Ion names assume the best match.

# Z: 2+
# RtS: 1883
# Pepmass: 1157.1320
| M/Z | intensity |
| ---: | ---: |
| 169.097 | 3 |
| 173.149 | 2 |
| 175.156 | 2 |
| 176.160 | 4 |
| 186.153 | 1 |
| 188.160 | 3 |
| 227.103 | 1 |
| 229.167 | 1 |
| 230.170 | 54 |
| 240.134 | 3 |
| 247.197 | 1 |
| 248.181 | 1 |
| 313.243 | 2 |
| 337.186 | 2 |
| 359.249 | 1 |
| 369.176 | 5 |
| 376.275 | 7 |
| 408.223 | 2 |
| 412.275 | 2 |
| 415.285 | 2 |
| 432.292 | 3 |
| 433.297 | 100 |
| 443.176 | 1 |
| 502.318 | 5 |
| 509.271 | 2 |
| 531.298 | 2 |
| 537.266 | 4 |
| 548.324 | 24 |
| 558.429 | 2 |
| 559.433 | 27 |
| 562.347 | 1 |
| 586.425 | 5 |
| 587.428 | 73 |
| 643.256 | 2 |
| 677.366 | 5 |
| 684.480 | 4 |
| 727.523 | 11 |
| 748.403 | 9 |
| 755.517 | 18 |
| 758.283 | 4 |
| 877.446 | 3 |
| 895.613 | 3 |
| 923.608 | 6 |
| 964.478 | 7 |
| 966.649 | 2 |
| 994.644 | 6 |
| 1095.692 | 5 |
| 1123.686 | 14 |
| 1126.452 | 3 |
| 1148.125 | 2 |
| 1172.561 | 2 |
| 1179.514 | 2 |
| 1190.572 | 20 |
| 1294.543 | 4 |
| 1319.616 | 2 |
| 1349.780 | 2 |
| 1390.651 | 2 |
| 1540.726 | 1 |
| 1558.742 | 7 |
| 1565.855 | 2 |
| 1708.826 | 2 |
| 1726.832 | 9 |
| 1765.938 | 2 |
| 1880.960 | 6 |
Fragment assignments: y1 = 376.275; y2 = 433.297; y3 = 548.324; y4 = 677.366; y5 = 748.403; y6 = 877.446; y7 = 964.478; y9 = 1190.572; y10 = 1319.616; y11 = 1390.651; y13 = 1558.742; y15 = 1726.832; b1 = 587.428; b2 = 684.480; b3 = 755.517; b5 = 923.608; b6 = 994.644; b7 = 1123.686; b9 = 1349.780; b11 = 1565.855; b13 = 1765.938; b14 = 1880.960; y1-NH3 = 359.249; y2-H2O = 415.285; y3-NH3 = 531.298; y9-H2O = 1172.561; y13-H2O = 1540.726; y15-H2O = 1708.826; a1 = 559.433; a3 = 727.523; a5 = 895.613; a6 = 966.649; a7 = 1095.692; prec-H2O++ = 1148.125; int PA = 169.097; int EP = 227.103; int APA = 240.134; int PAPA = 337.186; int PAAE = 369.176; int PAPAA = 408.223; int EPES = 443.176; int PAPAAE = 537.266; int PESEAE = 643.256; whole tag = 230.170
Candidates, best first:
1) [TMT6plex]-K[TMT6plex]PAPAAEPESEAEDGK[TMT6plex], probability 99%
Modified residues: a TMT 6/10/11-plex tag on the N-terminus, a TMT 6/10/11-plex tag on K1 and a TMT 6/10/11-plex tag on K16; Molecular formula: C92[13C]12H168N21[15N]3O34; Theoretical neutral mass: 2312.2468 Da; Precursor mass error: +1.1 ppm; Bond coverage: 13 of 15; Source protein: Stretchin-Mlck, isoform R (Strn-Mlck, A1ZA73); Neutral mass: 2312.249 Da

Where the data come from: Source organism: Drosophila melanogaster. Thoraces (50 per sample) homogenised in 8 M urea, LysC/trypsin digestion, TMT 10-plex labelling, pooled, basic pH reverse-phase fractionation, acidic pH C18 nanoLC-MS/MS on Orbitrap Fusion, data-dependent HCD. The sample: run type: fraction series; strain: w1118; material: thorax (skeletal muscle), male; mixed conditions: age 1 week and 8 weeks; fraction: 13. Protein digestion was performed with trypsin. The instrument was Orbitrap Fusion, and the fragmentation method was HCD.